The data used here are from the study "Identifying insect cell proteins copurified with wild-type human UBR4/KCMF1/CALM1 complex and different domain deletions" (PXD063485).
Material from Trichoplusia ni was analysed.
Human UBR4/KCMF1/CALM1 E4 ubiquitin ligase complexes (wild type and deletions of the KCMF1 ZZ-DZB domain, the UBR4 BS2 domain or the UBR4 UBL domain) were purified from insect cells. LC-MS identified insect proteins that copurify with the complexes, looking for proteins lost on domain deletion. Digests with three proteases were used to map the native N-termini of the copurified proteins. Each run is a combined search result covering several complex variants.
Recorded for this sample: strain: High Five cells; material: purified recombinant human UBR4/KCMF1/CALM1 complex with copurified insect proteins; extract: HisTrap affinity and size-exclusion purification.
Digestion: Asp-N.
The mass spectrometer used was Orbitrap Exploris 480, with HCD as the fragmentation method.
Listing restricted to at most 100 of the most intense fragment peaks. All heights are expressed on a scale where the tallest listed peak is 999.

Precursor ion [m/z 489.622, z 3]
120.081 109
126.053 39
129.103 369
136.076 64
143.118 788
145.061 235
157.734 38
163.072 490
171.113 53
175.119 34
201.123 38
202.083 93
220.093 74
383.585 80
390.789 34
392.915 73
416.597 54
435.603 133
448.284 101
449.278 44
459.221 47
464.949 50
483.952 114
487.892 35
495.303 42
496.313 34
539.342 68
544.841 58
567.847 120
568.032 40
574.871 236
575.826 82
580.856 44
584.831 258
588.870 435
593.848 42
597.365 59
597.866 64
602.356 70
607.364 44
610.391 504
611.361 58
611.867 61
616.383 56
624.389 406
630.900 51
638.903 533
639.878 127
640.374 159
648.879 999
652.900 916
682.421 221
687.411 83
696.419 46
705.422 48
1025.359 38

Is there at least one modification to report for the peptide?
No.

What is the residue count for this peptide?
It contains 15 residues.

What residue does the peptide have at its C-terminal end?
Glycine (G)

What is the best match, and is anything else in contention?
{"GIKGRLNRLPAAGSG": 0.99}

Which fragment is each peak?
143.118,a2
145.061,y2-H2O
163.072,y2
171.113,b2
202.083,y3-H2O
220.093,y3
448.284,b8++
459.221,y6
483.952,parent-NH3+++
495.303,b5-NH3
496.313,b9-NH3++
544.841,b10-NH3++
575.826,y12-H2O++
584.831,y12++
588.870,b11++
624.389,b12++
639.878,y13-H2O++
640.374,y13-H2O++ iso1
648.879,y13++
652.900,b13++
687.411,b14-H2O++
696.419,b14++
705.422,y14++

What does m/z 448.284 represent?
mz=448.284; ion=b8++; description=the first 8 residues (GIKGRLNR), charge 2+